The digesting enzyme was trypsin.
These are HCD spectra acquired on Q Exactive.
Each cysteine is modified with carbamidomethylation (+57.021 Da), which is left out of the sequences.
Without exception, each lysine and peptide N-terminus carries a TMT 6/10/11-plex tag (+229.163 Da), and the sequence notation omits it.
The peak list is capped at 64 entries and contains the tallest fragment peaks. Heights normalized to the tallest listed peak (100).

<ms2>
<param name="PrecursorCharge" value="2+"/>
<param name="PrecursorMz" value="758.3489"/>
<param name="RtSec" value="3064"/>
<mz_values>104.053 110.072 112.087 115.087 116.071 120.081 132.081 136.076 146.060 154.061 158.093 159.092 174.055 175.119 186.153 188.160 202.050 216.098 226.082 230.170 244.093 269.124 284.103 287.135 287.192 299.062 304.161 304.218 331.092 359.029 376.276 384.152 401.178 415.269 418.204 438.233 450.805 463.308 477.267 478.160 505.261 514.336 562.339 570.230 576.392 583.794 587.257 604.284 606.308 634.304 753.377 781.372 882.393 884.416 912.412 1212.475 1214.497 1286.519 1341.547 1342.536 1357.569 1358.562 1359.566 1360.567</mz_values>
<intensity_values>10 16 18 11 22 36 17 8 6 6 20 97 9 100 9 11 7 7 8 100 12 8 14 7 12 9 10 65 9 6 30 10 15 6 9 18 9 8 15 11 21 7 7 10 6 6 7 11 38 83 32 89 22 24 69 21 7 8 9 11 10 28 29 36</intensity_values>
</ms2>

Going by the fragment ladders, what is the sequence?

At charge 2+, a precursor m/z of 758.3489 gives a neutral mass of 1514.683 Da.

For the y series, read from the C-terminus and start from water plus a proton (19.018):
y1 175.119: +156.101 = R
y2 304.161: +129.042 = E
y3 418.204: +114.043 = N
y4 604.284: +186.080 = W
y6 882.393: +278.109 = a gap, perhaps D + Y, or F + M
From the final y ion to the whole peptide (MH+): 633.30 = a gap (residues unknown)

b ions, from the N-terminus, starting at a proton (1.007):
b1 287.192: +286.185 = G with the terminal +229.16
b ion 505.261: +218.069 = a gap, perhaps A + M(+15.99), or M + S
b ion 634.304: +129.043 = E
b ion 781.372: +147.068 = F
b ion 912.412: +131.040 = M

Putting the steps together: G<gap 218.069>EFMWNER. This is not a full sequence.

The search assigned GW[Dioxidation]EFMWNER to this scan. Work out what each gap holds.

218.069: W[Dioxidation], 218.069 by calculation
The peptide's calculated mass is 1514.682 Da.

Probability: 0.90
Peaks accounted for:
ion	m/z
y1	175.119
cleaved tag	230.170
imm. W	159.092
b4	781.372
b3	634.304
b5	912.412
a3	606.308
imm. F	120.081
a4	753.377
a5	884.416
y6	882.393
y8-NH3	1212.475
b2	505.261
y1-NH3	158.093
imm. R-NH3	112.087
a2	477.267
y3-NH3	401.178
internal NE	244.093
b1	287.192
y4	604.284
y2	304.161
imm. M	104.053
y3	418.204
internal NE-H2O	226.082
y2-NH3	287.135
y4-NH3	587.257
internal NE-CO	216.098